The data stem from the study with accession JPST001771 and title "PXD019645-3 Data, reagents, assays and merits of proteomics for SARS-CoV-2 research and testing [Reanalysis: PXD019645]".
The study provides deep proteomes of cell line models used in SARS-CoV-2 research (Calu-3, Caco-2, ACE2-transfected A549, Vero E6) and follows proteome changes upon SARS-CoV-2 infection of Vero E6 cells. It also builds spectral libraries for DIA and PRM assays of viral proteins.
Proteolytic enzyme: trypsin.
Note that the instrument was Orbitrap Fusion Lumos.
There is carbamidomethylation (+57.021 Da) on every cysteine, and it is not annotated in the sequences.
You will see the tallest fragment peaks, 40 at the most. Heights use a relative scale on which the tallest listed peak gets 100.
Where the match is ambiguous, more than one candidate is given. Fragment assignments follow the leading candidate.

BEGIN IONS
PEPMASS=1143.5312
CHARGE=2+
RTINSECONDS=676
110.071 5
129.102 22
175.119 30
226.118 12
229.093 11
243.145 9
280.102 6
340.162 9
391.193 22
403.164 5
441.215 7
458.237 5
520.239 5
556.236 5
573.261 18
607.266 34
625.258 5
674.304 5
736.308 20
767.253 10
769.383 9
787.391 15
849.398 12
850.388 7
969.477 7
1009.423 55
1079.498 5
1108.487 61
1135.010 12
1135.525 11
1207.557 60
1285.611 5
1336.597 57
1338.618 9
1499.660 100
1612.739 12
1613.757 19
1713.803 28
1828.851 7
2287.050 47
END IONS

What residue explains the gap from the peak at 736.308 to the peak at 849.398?
Here the gap is 113.090, a match for leucine or isoleucine (L/I) with its residue mass of 113.084.

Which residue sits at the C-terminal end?
It is arginine (R).

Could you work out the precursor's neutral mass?
It is 2285.048 Da, since (m/z − 1.00728) × 2 gives that value.

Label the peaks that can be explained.
175.119 is y1 +R, 391.193 is y3 +SE, 520.239 is y4 +E, 607.266 is y5 +S, 736.308 is y6 +E, 849.398 is y7 +L, 1009.423 is y8 +C, 1108.487 is y9 +V, 1207.557 is y10 +V, 1336.597 is y11 +E, 1499.660 is y12 +Y, 1612.739 is y13 +L, 1713.803 is y14 +T, 243.145 is b2 +KN, 458.237 is b4 +NT, 573.261 is b5 +D, 674.304 is b6 +T, 787.391 is b7 +L, 1079.498 is b9 +YE, 226.118 is b2-NH3, 340.162 is b3-NH3, 441.215 is b4-NH3, 556.236 is b5-NH3, 769.383 is b7-H2O, 1135.010 is p-NH3++, 229.093 is internal NN, 403.164 is internal CLE

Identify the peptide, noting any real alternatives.
KNNTDTLYEVVCLESESER, 0.99

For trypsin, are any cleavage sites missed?
1 left uncut: after K1.

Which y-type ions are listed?
y1, y3, y4, y5, y6, y7, y8, y9, y10, y11, y12, y13 and y14.

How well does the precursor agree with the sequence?
Using the theoretical m/z of 1143.5314, one obtains an error of -0.1 ppm.